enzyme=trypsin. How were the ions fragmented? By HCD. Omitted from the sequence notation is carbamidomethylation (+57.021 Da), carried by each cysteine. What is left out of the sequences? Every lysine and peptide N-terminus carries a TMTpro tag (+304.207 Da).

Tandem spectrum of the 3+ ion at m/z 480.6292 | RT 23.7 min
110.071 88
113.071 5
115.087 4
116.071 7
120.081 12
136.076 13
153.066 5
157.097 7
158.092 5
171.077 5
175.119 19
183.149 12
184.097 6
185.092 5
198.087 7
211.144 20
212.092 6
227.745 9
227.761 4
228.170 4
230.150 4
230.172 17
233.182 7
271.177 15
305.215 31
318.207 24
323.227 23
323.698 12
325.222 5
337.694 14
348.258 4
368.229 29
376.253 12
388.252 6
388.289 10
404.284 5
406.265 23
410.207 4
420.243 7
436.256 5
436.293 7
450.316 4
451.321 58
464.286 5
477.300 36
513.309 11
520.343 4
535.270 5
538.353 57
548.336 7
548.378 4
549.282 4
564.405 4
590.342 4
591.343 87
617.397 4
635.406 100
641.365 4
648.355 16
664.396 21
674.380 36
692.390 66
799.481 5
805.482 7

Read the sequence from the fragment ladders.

A neutral mass of 1438.866 Da follows from the precursor at m/z 480.6292 with charge 3+.

We read the y series from the C-terminus, starting from water plus a proton (19.018):
y1 451.321: +432.303 = K(+304.21)
y2 538.353: +87.032 = S
y3 635.406: +97.053 = P
Delta mass, final y ion to intact peptide (MH+): 804.47 = an unread stretch

Series: b; read from: N-terminus; start: a proton (1.007):
b1 406.265: +405.258 = T with the terminal +304.21
b2 477.300: +71.035 = A
b3 591.343: +114.043 = N
b4 692.390: +101.047 = T
b5 805.482: +113.092 = L/I
Final b -> MH+ less water: 616.38 = an unread stretch

So the match is TANTLPSK, and its mass works out to 1438.864 Da. Caveat: nothing in these steps tells L from I.

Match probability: 0.99
Ion assignments:
m/z 157.10: int PS-CO
m/z 183.15: int LP-CO
m/z 185.09: int PS
m/z 211.14: int LP
m/z 305.22: cleaved tag
m/z 318.21: y3++
m/z 406.27: b1
m/z 451.32: y1
m/z 477.30: b2
m/z 520.34: y2-H2O
m/z 538.35: y2
m/z 591.34: b3
m/z 617.40: y3-H2O
m/z 635.41: y3
m/z 664.40: a4
m/z 674.38: b4-H2O
m/z 692.39: b4
m/z 805.48: b5